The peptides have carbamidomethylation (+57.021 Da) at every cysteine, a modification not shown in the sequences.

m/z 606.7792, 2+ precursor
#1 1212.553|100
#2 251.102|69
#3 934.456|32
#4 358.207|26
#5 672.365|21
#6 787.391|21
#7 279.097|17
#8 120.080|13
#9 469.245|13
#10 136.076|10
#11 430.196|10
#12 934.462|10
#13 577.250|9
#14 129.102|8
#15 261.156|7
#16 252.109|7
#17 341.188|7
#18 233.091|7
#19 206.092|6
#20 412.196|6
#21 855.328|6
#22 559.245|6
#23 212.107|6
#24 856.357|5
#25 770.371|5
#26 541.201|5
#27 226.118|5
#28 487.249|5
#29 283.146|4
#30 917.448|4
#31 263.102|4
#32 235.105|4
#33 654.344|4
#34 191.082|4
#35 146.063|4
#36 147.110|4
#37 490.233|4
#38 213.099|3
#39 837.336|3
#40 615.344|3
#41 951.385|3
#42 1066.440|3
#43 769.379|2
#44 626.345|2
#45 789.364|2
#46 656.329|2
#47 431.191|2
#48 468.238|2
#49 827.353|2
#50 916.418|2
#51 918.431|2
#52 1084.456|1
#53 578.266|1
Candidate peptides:
#1 DYFDGKEPNK: high
Modified residues: none
Formula: C54H77N13O19
Explained intensity: 70%
Backbone bonds with an ion: 8 of 9
Neutral mass: 1211.544 Da
Residues whose order the peaks leave open: D1-Y2
Peak assignments:
#1 1212.553|100 [precursor]
#2 251.102|69 [a2]
#3 934.456|32 [?]
#4 358.207|26 [y3]
#5 672.365|21 [y6]
#6 787.391|21 [y7]
#7 279.097|17 [b2]
#8 120.080|13 [imm(F)]
#9 469.245|13 [y4-H2O]
#10 136.076|10 [imm(Y)]
#11 430.196|10 [?]
#12 934.462|10 [y8]
#13 577.250|9 [?]
#14 129.102|8 [y1-H2O]
#15 261.156|7 [y2]
#16 252.109|7 [?]
#17 341.188|7 [?]
#18 233.091|7 [?]
#19 206.092|6 [?]
#20 412.196|6 [?]
#21 855.328|6 [?]
#22 559.245|6 [?]
#23 212.107|6 [?]
#24 856.357|5 [?]
#25 770.371|5 [y7-NH3]
#26 541.201|5 [b4]
#27 226.118|5 [?]
#28 487.249|5 [y4]
#29 283.146|4 [?]
#30 917.448|4 [y8-NH3]
#31 263.102|4 [int FD]
#32 235.105|4 [int FD-CO]
#33 654.344|4 [?]
#34 191.082|4 [?]
#35 146.063|4 [?]
#36 147.110|4 [y1]
#37 490.233|4 [?]
#38 213.099|3 [?]
#39 837.336|3 [b7-H2O]
#40 615.344|3 [y5]
#41 951.385|3 [?]
#42 1066.440|3 [b9]
#43 769.379|2 [y7-H2O]
#44 626.345|2 [?]
#45 789.364|2 [?]
#46 656.329|2 [?]
#47 431.191|2 [?]
#48 468.238|2 [?]
#49 827.353|2 [?]
#50 916.418|2 [?]
#51 918.431|2 [?]
#52 1084.456|1 [?]
#53 578.266|1 [?]

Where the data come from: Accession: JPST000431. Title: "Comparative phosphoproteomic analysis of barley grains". Cleaved with trypsin. Mass spectrometer used: TripleTOF 5600.